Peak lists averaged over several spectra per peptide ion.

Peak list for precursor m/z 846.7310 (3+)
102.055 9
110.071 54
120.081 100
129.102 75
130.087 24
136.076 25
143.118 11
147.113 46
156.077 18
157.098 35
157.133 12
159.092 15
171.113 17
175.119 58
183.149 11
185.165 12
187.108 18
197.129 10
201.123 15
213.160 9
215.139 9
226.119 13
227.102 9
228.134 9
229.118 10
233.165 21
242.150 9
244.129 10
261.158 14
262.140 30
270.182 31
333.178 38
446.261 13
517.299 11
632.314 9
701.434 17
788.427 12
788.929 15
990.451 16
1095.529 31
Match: GVLFNSGEFN(deam)GLDHEAAFN(deam)AIADK 65%; or GVLFN(deam)SGEFN(deam)GLDHEAAFNAIADK 15%; or GVLFN(deam)SGEFNGLDHEAAFN(deam)AIADK 10%
Same sequence; the site is what is uncertain.
Annotated peaks for the leading candidate: E immonium (102.06) | H immonium (110.07) | F immonium (120.08) | a2 (129.10) | y1-NH3 (130.09) | int GL-CO (143.12) | y1 (147.11) | b2 (157.10) | int GL (171.11) | int VL-CO (185.17) | int LD-CO (201.12) | int VL (213.16) | int LD (229.12) | int LF-CO (233.17) | y2-H2O (244.13) | int LF (261.16) | y2 (262.14) | b3 (270.18) | y3 (333.18) | y4 (446.26) | y5 (517.30)

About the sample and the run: The sample was taken from Escherichia coli. Fragmentation used: HCD.